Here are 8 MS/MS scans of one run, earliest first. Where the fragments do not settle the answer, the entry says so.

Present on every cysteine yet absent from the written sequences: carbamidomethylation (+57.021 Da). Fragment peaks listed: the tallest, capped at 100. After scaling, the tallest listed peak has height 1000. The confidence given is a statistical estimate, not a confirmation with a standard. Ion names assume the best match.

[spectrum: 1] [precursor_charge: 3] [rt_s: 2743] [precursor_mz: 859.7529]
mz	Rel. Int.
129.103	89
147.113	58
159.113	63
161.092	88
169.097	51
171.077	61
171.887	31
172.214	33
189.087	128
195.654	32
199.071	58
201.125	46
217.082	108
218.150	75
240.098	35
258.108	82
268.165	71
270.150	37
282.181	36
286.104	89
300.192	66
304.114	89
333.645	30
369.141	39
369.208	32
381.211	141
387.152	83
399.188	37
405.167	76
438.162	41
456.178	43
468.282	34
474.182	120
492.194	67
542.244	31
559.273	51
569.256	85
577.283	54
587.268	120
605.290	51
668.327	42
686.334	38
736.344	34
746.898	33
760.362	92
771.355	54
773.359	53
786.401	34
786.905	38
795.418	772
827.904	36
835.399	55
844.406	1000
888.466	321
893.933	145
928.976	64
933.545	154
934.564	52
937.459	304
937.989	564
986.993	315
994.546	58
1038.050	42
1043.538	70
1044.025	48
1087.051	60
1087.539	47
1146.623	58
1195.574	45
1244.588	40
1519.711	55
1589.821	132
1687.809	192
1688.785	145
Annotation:
ion	m/z
y1	147.113
y2	218.150
y3	381.211
y8	933.545
y14	1519.711
y14²⁺	760.362
y16	1687.809
y16²⁺	844.406
y17²⁺	893.933
y18²⁺	937.459
y19²⁺	986.993
y20²⁺	1043.538
y21²⁺	1087.051
b2	189.087
b4	405.167
b5	492.194
y1-H2O	129.103
y2-NH3	201.125
y11-H3PO4	1146.623
y15-H3PO4²⁺	746.898
y16-H3PO4	1589.821
y16-H3PO4²⁺	795.418
y16-H2O²⁺	835.399
y18-H3PO4²⁺	888.466
y20-H3PO4²⁺	994.546
y21-H3PO4²⁺	1038.050
b2-H2O	171.077
b3-H2O	258.108
b4-H2O	387.152
b5-H2O	474.182
b6-H2O	587.268
b7-H2O	686.334
b8-H2O	773.359
a2	161.092
internal-PA	169.097
internal-SE-H2O	199.071
internal-SE	217.082
internal-VPA	268.165
internal-SIV-H2O	282.181
internal-SSE-H2O	286.104
internal-SIV	300.192
internal-SSE	304.114
Possible sequences:
1. TSSESIVSVPASSTSGS(+79.97)PSRVIYAK (80%)
2. TSSESIVSVPASSTS(+79.97)GSPSRVIYAK (15%)

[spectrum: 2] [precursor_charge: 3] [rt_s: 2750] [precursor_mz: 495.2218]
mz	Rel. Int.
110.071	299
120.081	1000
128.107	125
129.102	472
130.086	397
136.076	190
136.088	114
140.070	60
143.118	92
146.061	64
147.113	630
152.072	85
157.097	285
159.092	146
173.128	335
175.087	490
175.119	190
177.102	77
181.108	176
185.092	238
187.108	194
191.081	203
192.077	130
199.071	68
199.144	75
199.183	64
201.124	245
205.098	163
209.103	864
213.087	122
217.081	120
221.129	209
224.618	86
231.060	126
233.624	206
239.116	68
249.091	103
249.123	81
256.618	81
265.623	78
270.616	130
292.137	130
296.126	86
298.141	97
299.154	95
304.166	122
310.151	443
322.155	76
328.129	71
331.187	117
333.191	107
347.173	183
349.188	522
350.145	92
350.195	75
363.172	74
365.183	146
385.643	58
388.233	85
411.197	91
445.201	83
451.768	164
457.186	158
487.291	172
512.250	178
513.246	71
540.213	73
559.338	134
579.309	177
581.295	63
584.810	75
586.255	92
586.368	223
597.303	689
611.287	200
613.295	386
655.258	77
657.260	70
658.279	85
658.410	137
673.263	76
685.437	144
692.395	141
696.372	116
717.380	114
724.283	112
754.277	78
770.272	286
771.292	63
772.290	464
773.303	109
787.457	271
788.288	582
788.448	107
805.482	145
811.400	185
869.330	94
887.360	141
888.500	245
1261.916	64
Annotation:
ion	m/z
y1	147.113
y2	349.188
y4	597.303
y4²⁺	299.154
y5	696.372
y6	811.400
b2	209.103
b3	310.151
b4	457.186
b6	673.263
b7	788.288
b8	887.360
y1-H2O	129.102
y1-NH3	130.086
b3-H2O	292.137
b5-H2O²⁺	270.616
b6-H2O²⁺	328.129
b7-H2O	770.272
b7-H2O²⁺	385.643
a2	181.108
internal-VT-CO	173.128
internal-TD-H2O	199.071
internal-VT	201.124
internal-TD	217.081
internal-TF-CO	221.129
internal-DD	231.060
internal-HT	239.116
internal-TM(+15.99)	249.091
internal-TF	249.123
H immonium	110.071
F immonium	120.081
W immonium	159.092
Possible sequences:
1. AHTM(+15.99)TDDVTFW(+15.99)K (75%)

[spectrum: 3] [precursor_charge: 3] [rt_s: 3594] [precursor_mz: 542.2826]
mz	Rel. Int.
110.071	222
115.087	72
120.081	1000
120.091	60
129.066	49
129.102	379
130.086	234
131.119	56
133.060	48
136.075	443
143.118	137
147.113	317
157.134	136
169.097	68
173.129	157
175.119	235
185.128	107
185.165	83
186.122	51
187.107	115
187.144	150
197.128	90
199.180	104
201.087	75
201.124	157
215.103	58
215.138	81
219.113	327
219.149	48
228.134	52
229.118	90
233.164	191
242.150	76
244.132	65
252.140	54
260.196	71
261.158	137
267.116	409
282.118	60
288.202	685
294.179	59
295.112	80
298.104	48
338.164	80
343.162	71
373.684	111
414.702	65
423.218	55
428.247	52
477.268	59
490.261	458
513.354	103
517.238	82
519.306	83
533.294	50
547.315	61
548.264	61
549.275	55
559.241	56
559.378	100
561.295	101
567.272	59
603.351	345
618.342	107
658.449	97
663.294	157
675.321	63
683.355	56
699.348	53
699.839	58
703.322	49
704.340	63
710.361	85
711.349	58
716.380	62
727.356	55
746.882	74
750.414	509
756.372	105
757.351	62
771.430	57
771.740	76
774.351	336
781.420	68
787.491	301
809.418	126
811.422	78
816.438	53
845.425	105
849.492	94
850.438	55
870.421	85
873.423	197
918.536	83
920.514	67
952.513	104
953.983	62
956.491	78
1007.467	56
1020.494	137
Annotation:
ion	m/z
y1	175.119
y2	288.202
y4	490.261
y5	603.351
y6	750.414
y7	849.492
y8	920.514
b7	703.322
b8	774.351
b9	873.423
b10	1020.494
b7-H2O²⁺	343.162
b8-CH4SO	710.361
b10-CH4SO	956.491
a7	675.321
a9	845.425
internal-GLA	242.150
F immonium	120.081
Possible sequences:
1. GDGM(+15.99)RGLAVFISDIR as its M+2 isotope (99%)
Modifications: oxidation on M4; Chemical formula: C69H115N21O22S; Intensity explained: 35%

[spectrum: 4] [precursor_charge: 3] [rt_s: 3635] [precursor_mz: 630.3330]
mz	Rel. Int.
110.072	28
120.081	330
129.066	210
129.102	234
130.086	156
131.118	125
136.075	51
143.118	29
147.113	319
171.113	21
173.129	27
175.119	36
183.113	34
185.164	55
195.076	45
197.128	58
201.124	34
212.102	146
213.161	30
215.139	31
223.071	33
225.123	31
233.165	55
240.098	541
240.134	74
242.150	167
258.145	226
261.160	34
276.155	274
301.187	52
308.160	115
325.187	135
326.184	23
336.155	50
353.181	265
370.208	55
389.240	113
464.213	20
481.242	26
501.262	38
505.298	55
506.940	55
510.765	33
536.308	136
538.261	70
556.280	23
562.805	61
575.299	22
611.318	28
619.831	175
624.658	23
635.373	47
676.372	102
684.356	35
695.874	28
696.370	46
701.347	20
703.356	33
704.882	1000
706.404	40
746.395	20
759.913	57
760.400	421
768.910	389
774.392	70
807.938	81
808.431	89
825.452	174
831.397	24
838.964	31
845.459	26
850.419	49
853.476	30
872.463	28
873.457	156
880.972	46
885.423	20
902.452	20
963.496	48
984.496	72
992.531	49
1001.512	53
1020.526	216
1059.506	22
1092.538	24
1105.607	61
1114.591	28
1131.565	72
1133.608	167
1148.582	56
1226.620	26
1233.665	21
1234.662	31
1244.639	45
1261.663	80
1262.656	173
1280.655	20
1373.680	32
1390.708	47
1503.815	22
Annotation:
ion	m/z
y1	147.113
y2	276.155
y3	389.240
y4	536.308
y5	635.373
y6	706.404
y7	853.476
y8²⁺	505.298
y9²⁺	562.805
y10²⁺	619.831
y11²⁺	676.372
y12²⁺	704.882
y13²⁺	768.910
y14²⁺	825.452
b2	240.098
b3	353.181
b4	481.242
b5	538.261
y1-H2O	129.102
y1-NH3	130.086
y2-H2O	258.145
y10-NH3²⁺	611.318
y12-H2O²⁺	695.874
y12-NH3²⁺	696.370
y13-H2O²⁺	759.913
y13-NH3²⁺	760.400
y15-NH3²⁺	880.972
b2-NH3	223.071
b3-NH3	336.155
b4-NH3	464.213
a2	212.102
a3	325.187
precursor-NH3³⁺	624.658
internal-GL-CO	143.118
internal-GL	171.113
internal-FI-CO	233.165
internal-QL	242.150
internal-FI	261.160
internal-QLQ	370.208
F immonium	120.081
Possible sequences:
1. (-18.01)-EQLQGLNDRFAVFIEK (75%)

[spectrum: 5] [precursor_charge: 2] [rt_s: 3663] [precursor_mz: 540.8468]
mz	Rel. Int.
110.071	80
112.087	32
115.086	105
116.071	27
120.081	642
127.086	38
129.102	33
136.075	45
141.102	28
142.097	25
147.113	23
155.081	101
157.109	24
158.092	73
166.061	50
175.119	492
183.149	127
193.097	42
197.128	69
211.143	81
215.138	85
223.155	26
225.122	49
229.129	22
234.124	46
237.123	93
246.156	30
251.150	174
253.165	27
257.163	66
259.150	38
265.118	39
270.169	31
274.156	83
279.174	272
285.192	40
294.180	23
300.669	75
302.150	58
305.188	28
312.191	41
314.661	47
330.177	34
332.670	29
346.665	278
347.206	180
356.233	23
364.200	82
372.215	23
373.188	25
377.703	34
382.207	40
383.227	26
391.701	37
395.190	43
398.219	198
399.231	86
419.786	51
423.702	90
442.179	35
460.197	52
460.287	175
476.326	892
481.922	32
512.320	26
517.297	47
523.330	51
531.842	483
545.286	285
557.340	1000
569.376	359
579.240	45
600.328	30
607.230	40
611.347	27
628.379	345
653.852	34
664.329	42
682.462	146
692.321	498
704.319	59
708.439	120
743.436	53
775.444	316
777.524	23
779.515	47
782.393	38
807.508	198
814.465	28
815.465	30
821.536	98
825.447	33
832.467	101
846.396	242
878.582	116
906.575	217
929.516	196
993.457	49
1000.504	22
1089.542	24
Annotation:
ion	m/z
y1	175.119
y5	569.376
y5²⁺	285.192
y6	682.462
y7²⁺	419.786
y8²⁺	476.326
b3	399.231
b4	512.320
b5²⁺	305.188
b6	708.439
b7	807.508
b8	906.575
y1-H2O	157.109
y1-NH3	158.092
y2-NH3	257.163
y3-NH3	356.233
y7-NH3	821.536
b2-H2O	225.122
b3-NH3	382.207
a2	215.138
a7	779.515
a8	878.582
precursor-H2O²⁺	531.842
R-NH3 immonium	112.087
Possible sequences:
1. EIRIPVVVR (99%)
Modifications: none; Chemical formula: C49H89N15O12; Intensity explained: 33%

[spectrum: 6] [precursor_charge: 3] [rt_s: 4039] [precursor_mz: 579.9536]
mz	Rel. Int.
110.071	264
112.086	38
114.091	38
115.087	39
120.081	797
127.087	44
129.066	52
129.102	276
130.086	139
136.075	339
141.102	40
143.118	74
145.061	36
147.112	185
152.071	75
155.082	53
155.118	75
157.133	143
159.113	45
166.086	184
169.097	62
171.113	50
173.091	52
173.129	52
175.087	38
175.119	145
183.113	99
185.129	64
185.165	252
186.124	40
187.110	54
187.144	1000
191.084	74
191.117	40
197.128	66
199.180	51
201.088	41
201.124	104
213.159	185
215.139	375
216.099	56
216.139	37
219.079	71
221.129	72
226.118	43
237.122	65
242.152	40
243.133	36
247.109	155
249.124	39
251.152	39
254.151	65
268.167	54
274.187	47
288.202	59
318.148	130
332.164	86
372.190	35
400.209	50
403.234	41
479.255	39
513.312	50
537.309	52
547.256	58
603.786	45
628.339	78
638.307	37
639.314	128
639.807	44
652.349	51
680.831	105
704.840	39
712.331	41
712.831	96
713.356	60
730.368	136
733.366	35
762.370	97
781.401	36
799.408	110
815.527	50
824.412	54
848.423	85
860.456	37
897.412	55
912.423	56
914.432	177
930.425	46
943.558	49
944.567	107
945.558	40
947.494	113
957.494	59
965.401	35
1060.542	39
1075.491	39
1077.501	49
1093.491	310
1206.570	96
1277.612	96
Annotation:
ion	m/z
y1	147.112
y4	537.309
y5	652.349
y6	799.408
y6²⁺	400.209
y7	914.432
y8	1077.501
y11²⁺	712.831
y12²⁺	762.370
b2	215.139
b7	824.412
y1-H2O	129.102
y1-NH3	130.086
y6-H2O	781.401
y7-NH3	897.412
b2-H2O	197.128
a2	187.144
R-NH3 immonium	112.086
F immonium	120.081
Y immonium	136.075
Possible sequences:
1. TLVM(+31.99)AIYDFDRFSK (85%)
Modifications: dioxidation on M4; Chemical formula: C79H120N18O24S; Intensity explained: 41%

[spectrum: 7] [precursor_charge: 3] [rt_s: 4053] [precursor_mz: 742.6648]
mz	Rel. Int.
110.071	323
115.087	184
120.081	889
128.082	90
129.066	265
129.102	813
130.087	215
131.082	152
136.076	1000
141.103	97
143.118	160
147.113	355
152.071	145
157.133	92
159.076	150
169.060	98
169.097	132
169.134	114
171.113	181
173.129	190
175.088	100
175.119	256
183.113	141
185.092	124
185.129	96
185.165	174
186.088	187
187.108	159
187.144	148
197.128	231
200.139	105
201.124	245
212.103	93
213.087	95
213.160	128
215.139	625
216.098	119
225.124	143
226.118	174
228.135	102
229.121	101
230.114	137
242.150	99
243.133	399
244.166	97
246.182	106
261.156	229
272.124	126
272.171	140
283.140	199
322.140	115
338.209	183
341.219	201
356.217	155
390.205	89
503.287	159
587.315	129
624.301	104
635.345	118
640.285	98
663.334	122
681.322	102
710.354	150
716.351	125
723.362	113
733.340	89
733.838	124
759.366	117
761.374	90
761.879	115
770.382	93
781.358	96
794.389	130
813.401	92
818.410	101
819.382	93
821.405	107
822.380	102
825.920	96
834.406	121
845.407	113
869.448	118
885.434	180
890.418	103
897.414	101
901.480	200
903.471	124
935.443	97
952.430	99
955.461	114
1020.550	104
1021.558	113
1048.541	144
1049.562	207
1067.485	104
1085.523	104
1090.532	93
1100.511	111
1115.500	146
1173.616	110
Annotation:
ion	m/z
y1	147.113
y3	261.156
y3²⁺	131.082
b4²⁺	230.114
b5	587.315
b6	716.351
b7	845.407
y1-H2O	129.102
y1-NH3	130.087
y2-NH3	187.108
Possible sequences:
1. SDQKKEEEEEAAAAM(+15.99)ATEGGK as its M+1 isotope (40%)

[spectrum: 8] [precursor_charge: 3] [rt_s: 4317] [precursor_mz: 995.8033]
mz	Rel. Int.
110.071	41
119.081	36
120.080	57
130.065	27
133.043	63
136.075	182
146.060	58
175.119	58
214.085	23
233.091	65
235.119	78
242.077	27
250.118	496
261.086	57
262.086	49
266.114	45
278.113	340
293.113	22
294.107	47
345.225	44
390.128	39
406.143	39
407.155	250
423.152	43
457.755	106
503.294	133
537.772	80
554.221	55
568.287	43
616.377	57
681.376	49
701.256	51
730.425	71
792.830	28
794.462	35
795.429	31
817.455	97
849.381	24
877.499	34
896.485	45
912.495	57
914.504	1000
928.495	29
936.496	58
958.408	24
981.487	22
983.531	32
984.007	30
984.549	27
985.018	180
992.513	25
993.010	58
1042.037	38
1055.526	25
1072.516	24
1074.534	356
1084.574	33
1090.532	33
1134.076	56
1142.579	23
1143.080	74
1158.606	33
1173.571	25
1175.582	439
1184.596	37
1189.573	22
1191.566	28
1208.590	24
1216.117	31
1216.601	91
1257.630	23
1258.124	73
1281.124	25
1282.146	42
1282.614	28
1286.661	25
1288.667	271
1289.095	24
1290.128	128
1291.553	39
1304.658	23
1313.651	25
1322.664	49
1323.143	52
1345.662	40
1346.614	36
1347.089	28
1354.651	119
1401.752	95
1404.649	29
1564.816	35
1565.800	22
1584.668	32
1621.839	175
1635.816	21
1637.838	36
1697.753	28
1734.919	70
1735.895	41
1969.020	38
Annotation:
ion	m/z
y1	175.119
y3	345.225
y5	503.294
y6	616.377
y7	730.425
y8	817.455
y9	914.504
y9²⁺	457.755
y10	1074.534
y10²⁺	537.772
y11	1175.582
y12	1288.667
y13	1401.752
y14	1564.816
y15	1621.839
y16	1734.919
y17²⁺	936.496
y18	1969.020
y18²⁺	985.018
y19²⁺	1042.037
y20²⁺	1143.080
y21²⁺	1216.601
y22²⁺	1290.128
y23²⁺	1354.651
b2	278.113
b3	407.155
b4	554.221
b5	701.256
b12	1584.668
b12²⁺	792.830
b13	1697.753
b13²⁺	849.381
y9-H2O	896.485
y20-H2O²⁺	1134.076
y21-CH4SO²⁺	1184.596
y22-CH4SO²⁺	1258.124
y22-H2O²⁺	1281.124
b2-NH3	261.086
b3-NH3	390.128
a2	250.118
internal-PH	235.119
internal-TC	262.086
internal-YE	293.113
internal-PHLGY	568.287
internal-PHLGYI	681.376
H immonium	110.071
F immonium	120.080
C(cam) immonium	133.043
Y immonium	136.075
Possible sequences:
1. NYEFM(+15.99)W(+15.99)NPHLGYILTCPSNLGTGLR (90%)
Modifications: oxidation on M5 and oxidation on W6; Chemical formula: C134H197N35O39S2; Intensity explained: 78%

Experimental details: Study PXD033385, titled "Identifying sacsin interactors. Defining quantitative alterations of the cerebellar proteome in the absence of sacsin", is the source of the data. Organisms in this study: Homo sapiens and Mus musculus. The sample: strain: C57BL/6; material: cerebellum; genotype: Sacs knockout; extract: whole tissue lysate (8 M urea); method: Orbitrap Exploris 480. Digestion enzyme: trypsin. Ion dissociation was performed by HCD.